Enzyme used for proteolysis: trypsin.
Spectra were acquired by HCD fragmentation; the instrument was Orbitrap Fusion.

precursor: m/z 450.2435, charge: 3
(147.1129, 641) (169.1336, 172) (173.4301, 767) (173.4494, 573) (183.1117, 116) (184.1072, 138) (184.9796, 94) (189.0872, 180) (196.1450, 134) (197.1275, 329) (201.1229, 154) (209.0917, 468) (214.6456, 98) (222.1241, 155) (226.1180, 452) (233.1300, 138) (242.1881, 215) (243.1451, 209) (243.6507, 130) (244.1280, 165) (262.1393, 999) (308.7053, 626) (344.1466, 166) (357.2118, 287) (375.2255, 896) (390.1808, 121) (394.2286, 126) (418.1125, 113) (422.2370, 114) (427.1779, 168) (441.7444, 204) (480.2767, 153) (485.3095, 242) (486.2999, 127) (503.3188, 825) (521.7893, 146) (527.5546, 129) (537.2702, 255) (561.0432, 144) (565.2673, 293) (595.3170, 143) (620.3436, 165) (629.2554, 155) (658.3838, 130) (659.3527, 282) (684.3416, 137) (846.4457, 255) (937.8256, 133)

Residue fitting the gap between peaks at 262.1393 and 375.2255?
The match is leucine or isoleucine (L/I): gap 113.0862, residue mass 113.0841.

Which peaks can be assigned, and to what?
  147.1129 y1 +K
  262.1393 y2 +D
  375.2255 y3 +I
  503.3188 y4 +K
  308.7053 y5++ +I
  480.2767 y8++ +LDD
  243.1451 b2 +NK
  390.1808 b3 +M(+15.99)
  244.1280 y2-H2O
  357.2118 y3-H2O
  485.3095 y4-H2O
  243.6507 y4-NH3++
  226.1180 b2-NH3
  242.1881 IK internal
  344.1466 LDD internal

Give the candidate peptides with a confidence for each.
NKM(+15.99)LDDIKIDK
Certainty: confident, 99%
Alternatives: n/a

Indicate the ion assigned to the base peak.
The signal at m/z 262.1393 corresponds to y2, namely the last 2 residues (DK), charge 1+.

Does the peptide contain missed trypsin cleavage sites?
No cut occurred after K2 and K8, so the count is 2.

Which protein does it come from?
Beta-lactamase-like protein (CD630_03440, Q18D83), residues 118 to 128.

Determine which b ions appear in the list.
b2 and b3.